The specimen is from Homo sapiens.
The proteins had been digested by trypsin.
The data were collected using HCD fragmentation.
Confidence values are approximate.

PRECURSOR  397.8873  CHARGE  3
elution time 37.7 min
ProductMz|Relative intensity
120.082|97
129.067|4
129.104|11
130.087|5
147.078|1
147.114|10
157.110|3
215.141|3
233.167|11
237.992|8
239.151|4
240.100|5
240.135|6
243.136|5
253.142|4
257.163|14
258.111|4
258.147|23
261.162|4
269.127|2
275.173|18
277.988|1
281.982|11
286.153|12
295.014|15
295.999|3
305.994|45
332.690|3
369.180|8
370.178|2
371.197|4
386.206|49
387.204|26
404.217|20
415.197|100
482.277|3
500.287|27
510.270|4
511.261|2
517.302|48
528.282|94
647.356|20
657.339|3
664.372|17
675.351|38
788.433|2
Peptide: REELFIEQK
Probability correct: 99%
PTMs: none | Formula: C53H86N14O17 | Calculated mass: 1190.6295 Da | Mass error: +8.8 ppm | From protein: U3 small nucleolar RNA-associated protein NOL7 (NOL7, Q9UMY1) | Position in protein: 101-109 | Organism: Homo sapiens | Observed mass: 1190.640 Da
Annotation:
120.08	Imm-F
129.10	y1-H2O+
130.09	y1-NH3+
147.11	y1+
215.14	int(EL-CO)
233.17	int(LF-CO)
240.10	int(EQ-H2O)
243.14	int(EL)
257.16	y2-H2O+
258.11	int(EQ)
258.15	y2-NH3+
261.16	int(LF)
269.13	b2-NH3+
275.17	y2+
286.15	b2+
332.69	y5++
371.20	int(IEQ)
386.21	y3-H2O+
387.20	a3+
404.22	y3+
415.20	b3+
500.29	a4+
510.27	b4-H2O+
517.30	y4+
528.28	b4+
647.36	a5+
657.34	b5-H2O+
664.37	y5+
675.35	b5+
788.43	b6+